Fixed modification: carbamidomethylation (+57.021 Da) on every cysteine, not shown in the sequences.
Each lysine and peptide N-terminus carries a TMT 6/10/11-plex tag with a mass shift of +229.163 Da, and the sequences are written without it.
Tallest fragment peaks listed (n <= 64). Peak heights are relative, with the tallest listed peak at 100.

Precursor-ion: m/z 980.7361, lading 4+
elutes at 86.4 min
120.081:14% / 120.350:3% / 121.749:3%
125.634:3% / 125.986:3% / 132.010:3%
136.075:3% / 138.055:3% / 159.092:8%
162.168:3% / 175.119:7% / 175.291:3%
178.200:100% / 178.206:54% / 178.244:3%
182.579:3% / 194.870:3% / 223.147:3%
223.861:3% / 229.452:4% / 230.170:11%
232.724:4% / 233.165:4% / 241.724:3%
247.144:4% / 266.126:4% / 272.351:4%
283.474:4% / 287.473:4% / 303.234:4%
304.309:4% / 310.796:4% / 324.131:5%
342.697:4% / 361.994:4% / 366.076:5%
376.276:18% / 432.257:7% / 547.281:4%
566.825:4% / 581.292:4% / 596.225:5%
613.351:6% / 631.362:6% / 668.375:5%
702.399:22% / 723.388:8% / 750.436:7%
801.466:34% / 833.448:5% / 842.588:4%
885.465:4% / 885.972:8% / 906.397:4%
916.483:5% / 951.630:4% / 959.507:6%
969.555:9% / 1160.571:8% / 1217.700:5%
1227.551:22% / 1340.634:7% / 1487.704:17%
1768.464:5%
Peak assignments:
| m/z | ion |
|---|---|
| 175.119 | y1 |
| 432.257 | y4 |
| 547.281 | y5 |
| 1227.551 | y10 |
| 1340.634 | y11 |
| 1487.704 | y12 |
| 631.362 | b5 |
| 702.399 | b6 |
| 801.466 | b7 |
| 969.555 | b9 |
| 723.388 | b13²⁺ |
| 885.972 | b16²⁺ |
| 959.507 | b17²⁺ |
| 1160.571 | b20²⁺ |
| 613.351 | b5-H2O |
| 324.131 | internal HDA |
| 120.081 | immonium F |
| 159.092 | immonium W |
| 230.170 | cleaved tag |
Assignment: AAATSAVPAPNHQPEVFCNQIFINNEWHDAVSR (0.90)
Formula: C170[13C]4H260N49[15N]O52S | Monoisotopic mass: 3918.9063 Da | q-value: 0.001 | From protein: Aldehyde dehydrogenase, mitochondrial (Aldh2, P47738) | Position in protein: 21-53 | Species: Mus musculus | Precursor neutral mass: 3918.915 Da | Specificity: one end was not made by the enzyme | Stretches of unproven order: A1-S5, P8-A9, P10-Q13, P14-V16, C18-Q20, N24-H28, A30-S32

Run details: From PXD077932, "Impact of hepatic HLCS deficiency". In terms of species, the sample is from Mus musculus. enzyme=trypsin. Spectra were recorded on Orbitrap Fusion Lumos using HCD fragmentation.